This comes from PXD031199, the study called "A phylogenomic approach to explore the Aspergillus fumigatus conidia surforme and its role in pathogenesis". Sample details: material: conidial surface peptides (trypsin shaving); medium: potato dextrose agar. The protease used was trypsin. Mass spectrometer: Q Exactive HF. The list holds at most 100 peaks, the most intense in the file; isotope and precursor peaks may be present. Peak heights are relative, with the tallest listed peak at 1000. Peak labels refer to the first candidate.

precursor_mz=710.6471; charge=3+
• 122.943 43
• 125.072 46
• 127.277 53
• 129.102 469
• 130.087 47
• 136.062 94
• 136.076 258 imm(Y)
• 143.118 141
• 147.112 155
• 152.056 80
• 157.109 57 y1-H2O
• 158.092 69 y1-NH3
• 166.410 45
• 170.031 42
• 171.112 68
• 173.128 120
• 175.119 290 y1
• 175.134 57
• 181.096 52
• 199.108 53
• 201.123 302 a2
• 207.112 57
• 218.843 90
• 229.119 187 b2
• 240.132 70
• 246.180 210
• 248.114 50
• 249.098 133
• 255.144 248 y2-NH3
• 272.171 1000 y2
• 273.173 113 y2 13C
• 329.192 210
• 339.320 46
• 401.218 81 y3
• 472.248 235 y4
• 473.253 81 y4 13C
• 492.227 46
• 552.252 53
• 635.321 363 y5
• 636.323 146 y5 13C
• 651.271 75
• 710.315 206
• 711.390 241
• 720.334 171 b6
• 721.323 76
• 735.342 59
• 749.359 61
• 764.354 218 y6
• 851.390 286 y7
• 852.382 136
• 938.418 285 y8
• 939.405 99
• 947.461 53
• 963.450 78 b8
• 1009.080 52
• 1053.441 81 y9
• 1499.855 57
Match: VEYRGDKDNDSSEYAEPR
ID confidence: 99%
Chemical formula: C88H132N26O36
Calculated monoisotopic mass: 2128.9298 Da
Mass error: -4.8 ppm
Bonds covered: 12 of 17
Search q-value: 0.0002
Residues the ladder does not order: V1-E2, Y3-D6, K7-D8